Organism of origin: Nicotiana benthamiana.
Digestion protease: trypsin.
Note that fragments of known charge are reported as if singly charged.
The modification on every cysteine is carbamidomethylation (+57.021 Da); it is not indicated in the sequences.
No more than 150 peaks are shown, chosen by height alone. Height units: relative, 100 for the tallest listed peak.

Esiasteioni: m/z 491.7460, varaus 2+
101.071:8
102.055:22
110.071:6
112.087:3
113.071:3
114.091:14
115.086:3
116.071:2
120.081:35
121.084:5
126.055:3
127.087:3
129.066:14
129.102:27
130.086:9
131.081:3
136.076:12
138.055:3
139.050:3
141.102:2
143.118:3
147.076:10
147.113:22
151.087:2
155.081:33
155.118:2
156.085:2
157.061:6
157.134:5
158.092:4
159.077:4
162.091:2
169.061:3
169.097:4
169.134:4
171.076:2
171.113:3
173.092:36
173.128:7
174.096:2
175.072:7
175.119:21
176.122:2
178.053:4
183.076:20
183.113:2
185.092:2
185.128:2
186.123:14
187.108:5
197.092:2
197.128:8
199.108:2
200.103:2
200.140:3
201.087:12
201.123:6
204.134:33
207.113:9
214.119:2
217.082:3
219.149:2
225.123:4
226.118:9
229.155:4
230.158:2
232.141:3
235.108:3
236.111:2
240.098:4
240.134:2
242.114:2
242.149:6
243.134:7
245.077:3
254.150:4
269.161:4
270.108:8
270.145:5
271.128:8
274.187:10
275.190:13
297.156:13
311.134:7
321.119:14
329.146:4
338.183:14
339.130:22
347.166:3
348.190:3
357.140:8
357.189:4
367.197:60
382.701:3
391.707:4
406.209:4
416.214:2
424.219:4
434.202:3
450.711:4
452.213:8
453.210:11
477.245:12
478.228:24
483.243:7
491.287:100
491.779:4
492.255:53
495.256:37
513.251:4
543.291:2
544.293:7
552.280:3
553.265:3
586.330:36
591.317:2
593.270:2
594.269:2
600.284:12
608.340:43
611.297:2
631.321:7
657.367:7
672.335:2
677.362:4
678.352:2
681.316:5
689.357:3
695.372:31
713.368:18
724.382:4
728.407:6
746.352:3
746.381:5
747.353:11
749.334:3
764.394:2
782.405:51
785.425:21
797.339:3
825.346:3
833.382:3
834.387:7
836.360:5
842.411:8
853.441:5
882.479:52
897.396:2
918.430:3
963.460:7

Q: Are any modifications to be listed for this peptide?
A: No.

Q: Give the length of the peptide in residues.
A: Residues: 9.

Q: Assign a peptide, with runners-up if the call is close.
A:
  EASSLQYGK | very strong

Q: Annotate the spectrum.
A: 147.113 y1, 204.134 y2, 367.197 y3, 495.256 y4, 608.340 y5, 695.372 y6, 348.190 y6^2, 782.405 y7, 391.707 y7^2, 853.441 y8, 201.087 b2, 129.102 y1-H2O, 130.086 y1-NH3, 186.123 y2-H2O, 187.108 y2-NH3, 477.245 y4-H2O, 478.228 y4-NH3, 591.317 y5-NH3, 677.362 y6-H2O, 678.352 y6-NH3, 764.394 y7-H2O, 382.701 y7-H2O^2, 183.076 b2-H2O, 270.108 b3-H2O, 357.140 b4-H2O, 102.055 a1, 173.092 a2, 416.214 internal SSLQ, 101.071 immonium Q, 136.076 immonium Y, 174.096 a2 iso1

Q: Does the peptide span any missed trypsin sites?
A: No, none.

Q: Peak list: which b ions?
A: b2.